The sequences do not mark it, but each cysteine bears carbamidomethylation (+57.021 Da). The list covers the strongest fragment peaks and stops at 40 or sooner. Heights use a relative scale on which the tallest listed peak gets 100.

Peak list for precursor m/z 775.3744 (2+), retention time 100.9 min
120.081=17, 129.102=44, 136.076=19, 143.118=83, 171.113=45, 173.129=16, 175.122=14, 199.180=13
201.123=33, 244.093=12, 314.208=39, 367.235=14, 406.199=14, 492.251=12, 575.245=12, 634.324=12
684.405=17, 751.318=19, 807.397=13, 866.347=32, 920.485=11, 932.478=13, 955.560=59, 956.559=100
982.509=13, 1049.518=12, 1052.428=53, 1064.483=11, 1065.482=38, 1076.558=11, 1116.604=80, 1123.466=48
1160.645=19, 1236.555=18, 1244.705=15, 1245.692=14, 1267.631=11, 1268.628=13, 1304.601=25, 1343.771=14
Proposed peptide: SILLAWDSSDEASR
Confidence: 99%
Chemical formula: C66H104N18O25
Monoisotopic mass: 1548.7420 Da
Bonds covered: 7 of 13
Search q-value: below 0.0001
Observed mass: 1548.734 Da
Order not shown by the fragments: S1-I2, S8-S13
Fragment annotation:
120.081=17 [?], 129.102=44 [?], 136.076=19 [?], 143.118=83 [?], 171.113=45 [?], 173.129=16 [a2], 175.122=14 [y1], 199.180=13 [?]
201.123=33 [b2], 244.093=12 [?], 314.208=39 [b3], 367.235=14 [?], 406.199=14 [?], 492.251=12 [?], 575.245=12 [?], 634.324=12 [?]
684.405=17 [b6], 751.318=19 [y7], 807.397=13 [?], 866.347=32 [y8], 920.485=11 [?], 932.478=13 [?], 955.560=59 [?], 956.559=100 [?]
982.509=13 [?], 1049.518=12 [?], 1052.428=53 [y9], 1064.483=11 [?], 1065.482=38 [?], 1076.558=11 [?], 1116.604=80 [?], 1123.466=48 [y10]
1160.645=19 [?], 1236.555=18 [y11], 1244.705=15 [?], 1245.692=14 [?], 1267.631=11 [?], 1268.628=13 [?], 1304.601=25 [?], 1343.771=14 [?]

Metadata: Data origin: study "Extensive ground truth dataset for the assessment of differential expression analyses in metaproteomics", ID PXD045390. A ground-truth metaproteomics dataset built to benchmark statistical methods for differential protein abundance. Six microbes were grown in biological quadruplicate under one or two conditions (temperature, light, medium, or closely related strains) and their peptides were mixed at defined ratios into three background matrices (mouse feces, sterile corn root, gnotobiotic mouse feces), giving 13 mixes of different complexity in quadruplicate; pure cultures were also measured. Digestion enzyme: trypsin. The instrument in this experiment was Orbitrap Exploris 480; ions were fragmented by HCD.